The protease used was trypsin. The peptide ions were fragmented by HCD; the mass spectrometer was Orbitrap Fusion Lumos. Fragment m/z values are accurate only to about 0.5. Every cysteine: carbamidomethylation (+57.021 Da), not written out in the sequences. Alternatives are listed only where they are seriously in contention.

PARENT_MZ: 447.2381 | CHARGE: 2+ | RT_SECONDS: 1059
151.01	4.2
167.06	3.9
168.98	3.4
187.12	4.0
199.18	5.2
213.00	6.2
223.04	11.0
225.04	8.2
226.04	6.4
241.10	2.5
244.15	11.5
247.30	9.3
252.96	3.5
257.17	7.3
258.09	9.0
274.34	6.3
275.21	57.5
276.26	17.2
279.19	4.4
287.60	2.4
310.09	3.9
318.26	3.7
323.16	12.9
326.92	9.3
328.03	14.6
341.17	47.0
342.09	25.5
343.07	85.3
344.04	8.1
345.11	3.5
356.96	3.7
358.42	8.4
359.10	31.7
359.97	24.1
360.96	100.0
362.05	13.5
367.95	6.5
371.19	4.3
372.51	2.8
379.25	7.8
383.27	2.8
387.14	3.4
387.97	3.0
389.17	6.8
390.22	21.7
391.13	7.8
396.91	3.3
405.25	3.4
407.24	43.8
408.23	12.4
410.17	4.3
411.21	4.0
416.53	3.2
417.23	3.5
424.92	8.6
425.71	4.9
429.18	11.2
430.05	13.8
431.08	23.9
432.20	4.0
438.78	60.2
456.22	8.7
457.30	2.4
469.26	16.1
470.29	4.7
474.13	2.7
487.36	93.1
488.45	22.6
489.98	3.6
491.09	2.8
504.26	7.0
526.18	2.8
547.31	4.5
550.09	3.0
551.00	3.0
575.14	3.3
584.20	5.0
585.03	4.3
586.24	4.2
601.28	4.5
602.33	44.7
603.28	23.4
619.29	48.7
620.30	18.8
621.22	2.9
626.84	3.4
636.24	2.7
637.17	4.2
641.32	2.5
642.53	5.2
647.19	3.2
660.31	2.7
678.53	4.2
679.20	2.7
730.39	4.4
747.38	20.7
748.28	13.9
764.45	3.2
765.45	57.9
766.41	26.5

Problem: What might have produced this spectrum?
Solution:
* KYDPDKK: secure

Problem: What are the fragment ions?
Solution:
y2-H2O 257.17
y2 275.21
a3 379.25
b3-H2O 389.17
y3 or b3-NH3 390.22
b3 407.24
b3 iso1 408.23
y4-H2O 469.26
y4 487.36
y4 iso1 488.45
b4 504.26
b5-H2O 601.28
y5 602.33
y5 iso1 603.28
b5 619.29
b5 iso1 620.30
b6-NH3 730.39
b6 747.38
y6 765.45
y6 iso1 766.41

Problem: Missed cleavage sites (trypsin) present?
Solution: Yes, 2: after K1 and K6.

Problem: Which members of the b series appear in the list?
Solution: b3, b4, b5 and b6.